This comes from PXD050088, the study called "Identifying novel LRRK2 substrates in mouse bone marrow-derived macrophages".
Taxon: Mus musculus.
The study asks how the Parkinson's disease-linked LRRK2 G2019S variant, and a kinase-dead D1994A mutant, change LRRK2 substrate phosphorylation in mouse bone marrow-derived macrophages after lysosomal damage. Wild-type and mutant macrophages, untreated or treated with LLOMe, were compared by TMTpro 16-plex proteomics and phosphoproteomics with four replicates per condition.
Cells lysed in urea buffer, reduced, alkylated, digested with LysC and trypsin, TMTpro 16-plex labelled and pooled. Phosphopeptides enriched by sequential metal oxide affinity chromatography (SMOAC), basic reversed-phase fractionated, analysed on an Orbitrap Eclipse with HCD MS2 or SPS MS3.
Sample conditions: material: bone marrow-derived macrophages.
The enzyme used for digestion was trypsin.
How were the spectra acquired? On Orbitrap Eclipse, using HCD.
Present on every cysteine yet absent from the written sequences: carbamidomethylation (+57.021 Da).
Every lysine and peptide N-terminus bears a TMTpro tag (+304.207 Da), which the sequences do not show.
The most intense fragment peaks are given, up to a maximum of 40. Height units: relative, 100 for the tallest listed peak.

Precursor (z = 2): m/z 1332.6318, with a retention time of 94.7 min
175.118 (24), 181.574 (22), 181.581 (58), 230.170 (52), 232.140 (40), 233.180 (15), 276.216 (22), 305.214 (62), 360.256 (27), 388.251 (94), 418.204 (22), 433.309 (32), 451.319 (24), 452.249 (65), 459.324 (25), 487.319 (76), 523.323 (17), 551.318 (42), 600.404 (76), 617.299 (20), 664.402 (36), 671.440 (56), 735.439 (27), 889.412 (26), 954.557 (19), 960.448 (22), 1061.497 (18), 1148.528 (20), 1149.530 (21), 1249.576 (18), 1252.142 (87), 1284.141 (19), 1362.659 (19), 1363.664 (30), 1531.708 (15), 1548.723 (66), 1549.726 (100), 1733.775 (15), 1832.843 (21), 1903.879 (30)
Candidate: M[Oxidation]VLAVS[Phospho]DGELTSTAGSQAQGEGR (0.99)
PTMs: oxidation on M1 and phosphorylation on S6; Theoretical neutral mass: 2663.2434 Da; Matched intensity: 62%; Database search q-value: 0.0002; Protein's organism: Mus musculus; Measured neutral mass: 2663.249 Da
Assigned peaks: y1 = 175.118 | y2 = 232.140 | y4 = 418.204 | y6 = 617.299 | y9 = 889.412 | y10 = 960.448 | y11 = 1061.497 | y12 = 1148.528 | y13 = 1249.576 | y14 = 1362.659 | y16 = 1548.723 | b1 = 452.249 | b2 = 551.318 | b3 = 664.402 | b4 = 735.439 | y16-NH3 = 1531.708 | b2-CH4SO = 487.319 | b3-CH4SO = 600.404 | b4-CH4SO = 671.440 | a2 = 523.323 | cleaved tag = 305.214 | y12 iso1 = 1149.530 | y14 iso1 = 1363.664 | y16 iso1 = 1549.726